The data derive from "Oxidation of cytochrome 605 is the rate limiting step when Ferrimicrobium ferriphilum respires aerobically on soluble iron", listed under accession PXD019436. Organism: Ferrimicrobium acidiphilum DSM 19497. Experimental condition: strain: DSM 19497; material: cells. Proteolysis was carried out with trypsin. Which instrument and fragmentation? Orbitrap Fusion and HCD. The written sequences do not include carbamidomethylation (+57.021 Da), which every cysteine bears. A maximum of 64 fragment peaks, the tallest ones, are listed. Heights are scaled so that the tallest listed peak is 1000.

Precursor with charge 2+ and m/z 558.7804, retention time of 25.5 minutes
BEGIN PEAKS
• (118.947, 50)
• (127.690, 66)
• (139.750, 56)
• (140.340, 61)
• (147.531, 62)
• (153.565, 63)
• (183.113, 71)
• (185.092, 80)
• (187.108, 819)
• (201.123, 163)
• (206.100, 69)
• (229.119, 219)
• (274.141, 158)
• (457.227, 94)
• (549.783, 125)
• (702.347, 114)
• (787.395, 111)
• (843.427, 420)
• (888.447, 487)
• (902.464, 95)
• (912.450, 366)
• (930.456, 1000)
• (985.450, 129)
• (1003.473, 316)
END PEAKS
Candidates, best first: {"LDTERLDSPA": "99%"}
Modifications: none | Elemental formula: C46H77N13O19 | Monoisotopic mass: 1115.5459 Da | Backbone bonds with an ion: 5 of 9 | Species: Ferrimicrobium acidiphilum | Measured neutral mass: 1115.546 Da | Termini: one end was not made by the enzyme
Identified fragments: 185.092 -> internal SP | 187.108 -> y2+ | 201.123 -> a2+ | 229.119 -> b2+ | 274.141 -> y3+ | 549.783 -> precursor-H2O++ | 787.395 -> y7+ | 843.427 -> b7+ | 888.447 -> y8+ | 902.464 -> a8+ | 912.450 -> b8-H2O+ | 930.456 -> b8+ | 1003.473 -> y9+